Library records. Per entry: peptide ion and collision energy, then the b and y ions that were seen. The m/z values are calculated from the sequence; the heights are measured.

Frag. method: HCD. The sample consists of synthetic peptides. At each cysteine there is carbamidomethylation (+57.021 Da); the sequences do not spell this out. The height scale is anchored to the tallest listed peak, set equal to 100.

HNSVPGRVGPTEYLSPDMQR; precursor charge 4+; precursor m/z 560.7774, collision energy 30
175.119:9 y1;
252.109:18 b2;
323.652:43 y5++;
339.141:2 b3;
367.169:12 y6++;
434.218:20 y3;
438.210:13 b4;
452.741:2 b9++;
532.271:8 b15+++;
549.245:21 y4;
551.791:13 b11++;
616.313:100 b12++;
646.298:80 y5;
689.330:11 b19+++;
697.844:86 b13++;
733.330:54 y6;
754.386:22 b14++;
797.902:6 b15++;
846.414:8 y7;
846.429:8 b16++

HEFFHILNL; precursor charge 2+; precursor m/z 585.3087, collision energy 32
132.102:2 y1;
246.145:15 y2;
267.109:20 b2;
349.656:100 b5++;
359.229:3 y3;
406.198:43 b6++;
414.177:7 b3;
462.740:13 b7++;
519.761:14 b8++;
561.246:34 b4;
609.372:2 y5;
698.305:67 b5;
756.440:1 y6;
811.389:20 b6;
903.509:2 y7;
924.473:5 b7;
1032.551:2 y8;
1038.516:1 b8

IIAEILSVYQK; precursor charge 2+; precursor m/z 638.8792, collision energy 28
147.113:3 y1;
227.175:41 b2;
275.171:4 y2;
298.213:11 b3;
425.755:1 y7++;
427.255:22 b4;
438.235:16 y3;
490.277:1 y8++;
525.795:1 y9++;
537.303:7 y4;
540.339:9 b5;
582.337:1 y10++;
624.335:26 y5;
653.423:1 b6;
737.419:32 y6;
740.455:1 b7;
850.503:21 y7;
979.546:20 y8;
1002.587:1 b9;
1050.583:100 y9;
1163.667:7 y10

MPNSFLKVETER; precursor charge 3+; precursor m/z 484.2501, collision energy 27
175.119:3 y1;
203.108:1 y3++;
229.101:1 b2;
304.162:1 y2;
317.164:2 y5++;
343.143:1 b3;
381.211:2 y6++;
405.209:4 y3;
409.715:1 b7++;
430.175:1 b4;
437.753:2 y7++;
459.249:1 b8++;
511.287:3 y8++;
523.771:1 b9++;
534.252:9 y4;
554.803:9 y9++;
574.294:1 b10++;
577.244:1 b5;
611.825:24 y10++;
633.320:11 y5;
660.351:100 y11++;
690.328:2 b6;
761.415:4 y6;
818.423:1 b7;
874.499:2 y7;
1021.568:1 y8;
1108.600:1 y9;
1222.643:1 y10

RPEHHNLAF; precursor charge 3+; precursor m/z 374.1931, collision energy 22
166.086:48 y1;
237.123:7 y2;
254.161:2 b2;
329.164:5 b5++;
383.204:1 b3;
386.186:81 b6++;
442.728:100 b7++;
464.250:5 y4;
478.246:70 b8++;
520.263:4 b4;
657.322:3 b5;
771.365:1 b6

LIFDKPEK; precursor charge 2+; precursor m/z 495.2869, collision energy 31
147.113:25 y1;
227.175:27 b2;
251.155:8 y4++;
373.208:31 y3;
382.203:16 y6++;
438.745:15 y7++;
489.271:7 b4;
501.303:16 y4;
616.330:17 y5;
763.398:100 y6;
876.483:10 y7

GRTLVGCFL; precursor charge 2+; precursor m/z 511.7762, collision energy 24
132.102:42 y1;
214.130:1 b2;
279.170:58 y2;
372.695:21 b7++;
428.262:10 b4;
439.201:5 y3;
446.229:21 b8++;
496.222:10 y4;
527.330:48 b5;
584.352:11 b6;
595.291:5 y5;
744.382:100 b7;
809.423:2 y7;
891.451:58 b8

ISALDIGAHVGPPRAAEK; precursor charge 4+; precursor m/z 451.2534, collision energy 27
147.113:27 y1;
201.123:47 b2;
272.160:14 b3;
413.233:10 y8++;
434.914:25 y13+++;
462.261:13 b14+++;
462.767:9 y9++;
473.256:27 y14+++;
510.951:31 y15+++;
531.296:31 y10++;
534.630:25 y16+++;
563.641:36 y17+++;
595.325:75 y12++;
651.867:40 y13++;
709.381:100 y14++;
765.923:50 y15++;
768.436:11 y7;
825.458:12 y8;
924.526:10 y9

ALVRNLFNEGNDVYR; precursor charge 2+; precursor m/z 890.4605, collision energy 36
175.119:100 y1;
185.128:45 b2;
338.182:19 y2;
437.251:99 y3;
440.298:26 b4;
552.278:5 y4;
554.341:17 b5;
667.425:19 b6;
672.339:5 b12++;
723.342:42 y6;
814.493:20 b7;
852.385:10 y7;
928.536:10 b8;
966.428:32 y8;
1057.579:18 b9;
1113.496:32 y9;
1226.580:17 y10;
1340.623:25 y11;
1343.670:83 b12;
1442.739:7 b13

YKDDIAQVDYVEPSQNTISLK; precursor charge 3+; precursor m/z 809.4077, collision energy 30
147.113:7 y1;
260.197:5 y2;
292.166:3 b2;
347.229:19 y3;
402.235:2 y7++;
417.703:3 b7++;
460.313:4 y4;
494.277:53 y9++;
522.219:5 b4;
524.751:11 b9++;
561.361:5 y5;
606.283:4 b10++;
635.304:10 b5;
675.404:8 y6;
706.341:10 b6;
803.462:6 y7;
834.399:11 b7;
890.494:16 y8;
933.468:8 b8;
987.547:100 y9;
1048.495:22 b9;
1116.589:24 y10;
1211.558:17 b10;
1215.658:7 y11;
1310.626:7 b11;
1439.669:9 b12;
1493.748:3 y13

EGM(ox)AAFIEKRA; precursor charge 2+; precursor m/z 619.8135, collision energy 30
187.071:5 b2;
246.156:13 y2;
308.692:1 y5++;
334.107:32 b3;
374.251:42 y3;
382.227:6 y6++;
405.144:11 b4;
417.745:9 y7++;
453.264:14 y8++;
476.181:12 b5;
503.294:42 y4;
526.781:24 y9++;
555.292:25 y10++;
575.290:14 b10++;
616.378:53 y5;
623.249:5 b6;
736.333:2 b7;
763.446:100 y6;
834.483:62 y7;
865.376:2 b8;
905.520:49 y8;
1052.556:1 y9

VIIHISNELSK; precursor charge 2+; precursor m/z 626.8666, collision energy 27
147.113:7 y1;
213.160:38 b2;
234.145:16 y2;
326.244:6 b3;
347.229:6 y3;
453.756:2 b8++;
463.303:24 b4;
464.248:79 y8++;
476.271:1 y4;
510.298:1 b9++;
520.790:100 y9++;
553.814:2 b10++;
576.387:16 b5;
577.332:15 y10++;
590.314:4 y5;
663.419:3 b6;
677.346:34 y6;
777.462:1 b7;
790.430:35 y7;
906.504:8 b8;
927.489:32 y8;
1019.588:7 b9;
1040.573:18 y9;
1106.620:3 b10;
1153.658:1 y10

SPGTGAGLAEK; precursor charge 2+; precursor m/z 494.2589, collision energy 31
147.113:14 y1;
185.092:33 b2;
242.114:14 b3;
276.155:8 y2;
343.161:9 b4;
347.193:15 y3;
373.706:2 y8++;
450.743:100 y10++;
460.277:4 y4;
517.298:15 y5;
588.335:11 y6;
641.325:2 b8;
645.357:53 y7;
712.362:2 b9;
746.404:27 y8;
803.426:83 y9;
841.405:1 b10;
900.479:4 y10